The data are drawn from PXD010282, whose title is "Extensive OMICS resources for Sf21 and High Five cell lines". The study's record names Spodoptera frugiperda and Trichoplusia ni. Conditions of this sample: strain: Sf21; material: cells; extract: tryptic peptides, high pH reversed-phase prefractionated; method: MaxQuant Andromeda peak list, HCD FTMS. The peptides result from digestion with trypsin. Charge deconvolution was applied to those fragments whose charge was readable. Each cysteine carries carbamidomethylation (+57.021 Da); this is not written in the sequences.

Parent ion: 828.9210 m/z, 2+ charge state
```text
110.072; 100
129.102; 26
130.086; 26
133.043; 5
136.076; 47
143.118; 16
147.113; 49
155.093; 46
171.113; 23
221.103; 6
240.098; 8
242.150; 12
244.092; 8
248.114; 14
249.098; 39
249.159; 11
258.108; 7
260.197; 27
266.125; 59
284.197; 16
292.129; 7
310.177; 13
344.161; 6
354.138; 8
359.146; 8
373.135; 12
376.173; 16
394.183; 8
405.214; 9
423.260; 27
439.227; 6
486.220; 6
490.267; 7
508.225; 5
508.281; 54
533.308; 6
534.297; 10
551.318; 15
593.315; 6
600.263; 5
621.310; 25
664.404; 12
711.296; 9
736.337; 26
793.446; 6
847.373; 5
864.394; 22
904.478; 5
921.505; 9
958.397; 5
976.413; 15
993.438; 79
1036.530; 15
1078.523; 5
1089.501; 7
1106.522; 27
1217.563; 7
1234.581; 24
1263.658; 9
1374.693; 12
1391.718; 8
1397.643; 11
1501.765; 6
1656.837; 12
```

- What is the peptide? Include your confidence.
  * HQQNIDQEIQYIK: 99%

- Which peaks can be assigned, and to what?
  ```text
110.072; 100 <immonium H>
129.102; 26 <y(1)-H2O>
130.086; 26 <y(1)-NH3>
133.043; 5 <unknown>
136.076; 47 <immonium Y>
143.118; 16 <unknown>
147.113; 49 <y(1)>
155.093; 46 <unknown>
171.113; 23 <unknown>
221.103; 6 <unknown>
240.098; 8 <QE-H2O internal>
242.150; 12 <IQ internal>
244.092; 8 <DQ internal>
248.114; 14 <b(2)-H2O>
249.098; 39 <b(2)-NH3>
249.159; 11 <unknown>
258.108; 7 <QE internal>
260.197; 27 <y(2)>
266.125; 59 <b(2)>
284.197; 16 <unknown>
292.129; 7 <QY internal>
310.177; 13 <unknown>
344.161; 6 <unknown>
354.138; 8 <unknown>
359.146; 8 <unknown>
373.135; 12 <DQE internal>
376.173; 16 <b(3)-H2O>
394.183; 8 <b(3)>
405.214; 9 <IQY internal>
423.260; 27 <y(3)>
439.227; 6 <unknown>
486.220; 6 <IDQE internal>
490.267; 7 <unknown>
508.225; 5 <b(4)>
508.281; 54 <unknown>
533.308; 6 <y(4)-H2O>
534.297; 10 <y(4)-NH3>
551.318; 15 <y(4)>
593.315; 6 <a(5)>
600.263; 5 <unknown>
621.310; 25 <b(5)>
664.404; 12 <y(5)>
711.296; 9 <unknown>
736.337; 26 <b(6)>
793.446; 6 <y(6)>
847.373; 5 <b(7)-NH3>
864.394; 22 <b(7)>
904.478; 5 <y(7)-NH3>
921.505; 9 <y(7)>
958.397; 5 <unknown>
976.413; 15 <b(8)-NH3>
993.438; 79 <b(8)>
1036.530; 15 <y(8)>
1078.523; 5 <a(9)>
1089.501; 7 <b(9)-NH3>
1106.522; 27 <b(9)>
1217.563; 7 <b(10)-NH3>
1234.581; 24 <b(10)>
1263.658; 9 <y(10)>
1374.693; 12 <y(11)-NH3>
1391.718; 8 <y(11)>
1397.643; 11 <b(11)>
1501.765; 6 <y(12)-H2O>
1656.837; 12 <precursor>
```

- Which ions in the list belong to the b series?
  b2, b3, b4, b5, b6, b7, b8, b9, b10 and b11.